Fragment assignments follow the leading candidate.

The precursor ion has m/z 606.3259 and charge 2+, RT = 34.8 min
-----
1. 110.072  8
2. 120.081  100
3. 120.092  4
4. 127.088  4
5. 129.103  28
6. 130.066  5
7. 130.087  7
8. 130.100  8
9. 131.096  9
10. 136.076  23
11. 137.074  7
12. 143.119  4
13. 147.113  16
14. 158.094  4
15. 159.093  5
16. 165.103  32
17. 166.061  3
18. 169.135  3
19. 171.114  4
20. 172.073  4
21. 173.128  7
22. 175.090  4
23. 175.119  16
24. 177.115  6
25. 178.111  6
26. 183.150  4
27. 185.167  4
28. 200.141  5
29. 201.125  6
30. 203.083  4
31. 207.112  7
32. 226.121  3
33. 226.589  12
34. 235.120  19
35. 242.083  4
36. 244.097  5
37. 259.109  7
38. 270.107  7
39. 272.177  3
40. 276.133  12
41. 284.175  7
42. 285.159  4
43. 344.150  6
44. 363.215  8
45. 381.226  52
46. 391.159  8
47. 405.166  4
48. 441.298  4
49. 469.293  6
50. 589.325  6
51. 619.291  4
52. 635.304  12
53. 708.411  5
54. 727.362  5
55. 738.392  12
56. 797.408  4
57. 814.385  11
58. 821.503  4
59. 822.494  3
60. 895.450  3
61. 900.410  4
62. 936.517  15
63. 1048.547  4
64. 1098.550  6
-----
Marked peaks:
147.113  y1 +K
284.175  y2 +H
381.226  y3 +P
708.411  y6 +DLV
821.503  y7 +L
936.517  y8 +D
276.133  b2 +FQ
391.159  b3 +D
129.103  y1-H2O
130.087  y1-NH3
363.215  y3-H2O
259.109  b2-NH3
814.385  b7-NH3
235.120  int(PH)
110.072  immonium H
120.081  immonium F
Best hit: FQDLDLVPHK (99%)
Mods: none
Explained intensity: 50%
From protein: NADH dehydrogenase [ubiquinone] 1 alpha subcomplex subunit 9, mitochondrial (At2g20360, Q9SK66)
Position in protein: 360-369
Protein's organism: Arabidopsis thaliana
Measured neutral mass: 1210.637 Da
Order not fixed by the main ion series: F1-Q2, D5-V7

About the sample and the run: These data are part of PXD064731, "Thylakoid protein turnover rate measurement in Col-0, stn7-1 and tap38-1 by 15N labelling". Sample source (organism): Arabidopsis thaliana. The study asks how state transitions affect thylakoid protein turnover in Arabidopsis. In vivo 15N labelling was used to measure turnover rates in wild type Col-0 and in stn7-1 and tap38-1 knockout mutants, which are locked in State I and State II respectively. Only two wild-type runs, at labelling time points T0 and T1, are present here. Digestion: trypsin. The measurements used Orbitrap Exploris 240 as the mass spectrometer and HCD for fragmentation.